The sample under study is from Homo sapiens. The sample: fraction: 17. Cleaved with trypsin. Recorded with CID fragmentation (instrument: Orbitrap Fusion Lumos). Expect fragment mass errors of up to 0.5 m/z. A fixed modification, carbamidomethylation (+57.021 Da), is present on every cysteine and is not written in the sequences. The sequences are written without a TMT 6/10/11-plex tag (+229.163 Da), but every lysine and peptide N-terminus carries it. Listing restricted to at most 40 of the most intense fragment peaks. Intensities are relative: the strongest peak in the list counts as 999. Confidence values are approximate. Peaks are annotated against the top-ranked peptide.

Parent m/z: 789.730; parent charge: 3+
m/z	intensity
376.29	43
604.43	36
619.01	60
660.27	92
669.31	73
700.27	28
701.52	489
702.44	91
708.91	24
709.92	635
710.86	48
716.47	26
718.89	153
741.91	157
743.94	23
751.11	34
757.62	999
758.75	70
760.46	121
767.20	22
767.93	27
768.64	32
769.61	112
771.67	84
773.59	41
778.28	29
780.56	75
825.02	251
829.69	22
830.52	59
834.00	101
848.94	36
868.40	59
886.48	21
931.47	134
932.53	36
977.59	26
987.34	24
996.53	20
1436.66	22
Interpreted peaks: 376.29 (y1 +K); 604.43 (y3 +DL); 701.52 (y4 +P); 830.52 (y5 +E); 931.47 (y6 +T); 716.47 (b4); 977.59 (b6 +TC); 619.01 (b8²⁺ +CV); 669.31 (b9²⁺ +T); 1436.66 (b10 +V); 718.89 (b10²⁺); 769.61 (b11²⁺ +T); 834.00 (b12²⁺ +E); 996.53 (b15²⁺ +PDL); 660.27 (b9-H2O²⁺); 709.92 (b10-H2O²⁺); 760.46 (b11-H2O²⁺); 825.02 (b12-H2O²⁺); 702.44 (y4 isotope); 932.53 (y6 isotope)
Candidates, best first:
  TQCPTCCVTVTEPDLK, 99%
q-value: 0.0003
From protein: E3 ubiquitin-protein ligase RAD18 (RAD18, Q9NS91)
Protein positions: 58-73
Protein's organism: Homo sapiens